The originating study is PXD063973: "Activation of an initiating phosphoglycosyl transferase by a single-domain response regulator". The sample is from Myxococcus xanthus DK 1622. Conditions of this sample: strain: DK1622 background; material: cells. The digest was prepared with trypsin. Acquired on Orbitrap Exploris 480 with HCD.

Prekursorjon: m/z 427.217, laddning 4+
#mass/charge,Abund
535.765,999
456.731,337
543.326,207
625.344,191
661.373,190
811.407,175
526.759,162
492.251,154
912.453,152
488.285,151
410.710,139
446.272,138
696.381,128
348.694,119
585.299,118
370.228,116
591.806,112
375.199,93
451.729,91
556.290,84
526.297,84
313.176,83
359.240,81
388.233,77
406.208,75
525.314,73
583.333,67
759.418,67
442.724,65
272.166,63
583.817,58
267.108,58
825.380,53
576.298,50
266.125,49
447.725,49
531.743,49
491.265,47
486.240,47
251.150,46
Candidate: EHGVTHLQC[Carbamidomethyl]TPSLAR, probability 0.99
Mods: carbamidomethylation on C9; Formula: C71H116N24O23S; Calculated monoisotopic mass: 1704.8366 Da; Intensity explained: 20%; Bonds covered: 7 of 14; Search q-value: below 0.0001; Protein: Non-ribosomal peptide synthase (MXAN_4532, Q1D3S3); Residues: 1769-1783; Residues whose order the peaks leave open: E1-H2, G3-T5, H6-Q8, L13-R15
Fragment ions:
267.11 → b2+
272.17 → y5++
359.24 → y3+
442.72 → b8-H2O++
446.27 → y4+
451.73 → b8++
525.31 → y5-H2O+
526.30 → y5-NH3+
531.74 → b9++
543.33 → y5+
591.81 → y10++